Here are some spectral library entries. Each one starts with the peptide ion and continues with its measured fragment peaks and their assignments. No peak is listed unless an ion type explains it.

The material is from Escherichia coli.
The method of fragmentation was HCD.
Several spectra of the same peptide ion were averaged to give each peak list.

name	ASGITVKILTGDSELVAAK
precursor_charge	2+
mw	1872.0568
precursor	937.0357
| m/z | 相対強度 (%) | 帰属 |
| :--- | :--- | :--- |
| 129.102 | 100 | y1-H2O |
| 147.113 | 69 | y1 |
| 218.150 | 41 | y2 |
| 289.187 | 71 | y3 |
| 388.256 | 29 | y4 |
| 412.218 | 28 | b5-H2O |
| 511.288 | 48 | b6-H2O |
| 529.299 | 31 | b6 |
| 770.480 | 53 | b8 |
| 889.464 | 37 | y9 |
| 990.512 | 48 | y10 |
| 1103.594 | 68 | y11 |
| 1216.680 | 57 | y12 |
| 1344.774 | 45 | y13 |
Probability: 0.99